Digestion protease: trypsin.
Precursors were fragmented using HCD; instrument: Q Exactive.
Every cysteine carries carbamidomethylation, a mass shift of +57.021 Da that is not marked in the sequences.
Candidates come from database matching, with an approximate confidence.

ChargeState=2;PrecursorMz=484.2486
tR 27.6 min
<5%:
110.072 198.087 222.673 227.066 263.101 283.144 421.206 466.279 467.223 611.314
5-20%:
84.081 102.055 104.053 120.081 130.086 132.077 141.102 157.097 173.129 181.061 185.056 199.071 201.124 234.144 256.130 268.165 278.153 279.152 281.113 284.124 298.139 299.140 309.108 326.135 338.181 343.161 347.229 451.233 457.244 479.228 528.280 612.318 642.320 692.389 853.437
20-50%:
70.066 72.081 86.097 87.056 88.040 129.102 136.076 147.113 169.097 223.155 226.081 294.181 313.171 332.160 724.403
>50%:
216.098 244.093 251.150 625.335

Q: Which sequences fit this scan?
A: NEVPAYFK - almost certain, 99%

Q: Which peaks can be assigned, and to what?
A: y1 +K (147.113), y2 +F (294.181), y3 +Y (457.244), y4 +A (528.280), y5 +P (625.335), y5++ (313.171), y6 +V (724.403), b2 +NE (244.093), b3 +V (343.161), y1-H2O (129.102), y1-NH3 (130.086), y4-NH3++ (256.130), b2-H2O (226.081), b2-NH3 (227.066), b3-NH3 (326.135), a1 (87.056), a2 (216.098), int(PA-CO) (141.102), int(PA) (169.097), int(VPA) (268.165), int(PAY) (332.160), int(PAYF) (479.228), P immonium (70.066), V immonium (72.081), K-NH3 immonium (84.081), E immonium (102.055), F immonium (120.081), Y immonium (136.076)

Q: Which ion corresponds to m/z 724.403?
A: What appears at m/z 724.403 is y6, namely the last 6 residues (VPAYFK), charge 1+.

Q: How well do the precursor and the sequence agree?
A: Referenced to the computed m/z of 484.2478, the error is +1.6 ppm.